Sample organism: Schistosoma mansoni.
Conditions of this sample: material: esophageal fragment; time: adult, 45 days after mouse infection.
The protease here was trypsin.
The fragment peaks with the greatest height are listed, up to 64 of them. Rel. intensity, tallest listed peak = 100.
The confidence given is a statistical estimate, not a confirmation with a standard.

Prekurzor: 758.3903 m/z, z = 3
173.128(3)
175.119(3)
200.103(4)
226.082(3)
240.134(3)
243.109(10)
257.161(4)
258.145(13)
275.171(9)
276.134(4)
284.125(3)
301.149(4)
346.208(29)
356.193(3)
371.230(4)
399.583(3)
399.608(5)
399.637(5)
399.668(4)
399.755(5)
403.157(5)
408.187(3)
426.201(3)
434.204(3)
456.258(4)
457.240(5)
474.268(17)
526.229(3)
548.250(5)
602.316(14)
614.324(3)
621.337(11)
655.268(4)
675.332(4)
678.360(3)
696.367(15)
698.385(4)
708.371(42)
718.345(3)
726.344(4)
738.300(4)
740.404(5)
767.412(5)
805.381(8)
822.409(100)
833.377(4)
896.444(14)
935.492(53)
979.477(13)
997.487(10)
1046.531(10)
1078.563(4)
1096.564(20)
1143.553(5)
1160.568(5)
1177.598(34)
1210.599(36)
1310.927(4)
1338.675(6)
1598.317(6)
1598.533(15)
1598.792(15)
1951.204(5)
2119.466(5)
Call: KLESTHAETVNQLNSFQAQK [confident, 99%]
Elemental formula: C97H157N29O34
Calculated monoisotopic mass: 2272.1448 Da
Intensity explained: 75%
Precursor neutral mass: 2272.149 Da
Stretches of unproven order: K1-E3, S4-H6, Q19-K20
Assigned peaks:
200.10 QA internal
243.11 NQ internal
257.16 y2-H2O
258.15 y2-NH3
275.17 y2
276.13 FQ internal
346.21 y3
356.19 NQL internal
371.23 b3
434.20 SFQA internal
456.26 y4-H2O
457.24 y4-NH3
474.27 y4
621.34 y5
678.36 b6-H2O
696.37 b6
708.37 y6
767.41 b7
805.38 y7-NH3
822.41 y7
896.44 b8
935.49 y8
979.48 b9-H2O
997.49 b9
1046.53 y9-NH3
1078.56 b10-H2O
1096.56 b10
1160.57 y10-NH3
1177.60 y10
1210.60 b11
1338.68 b12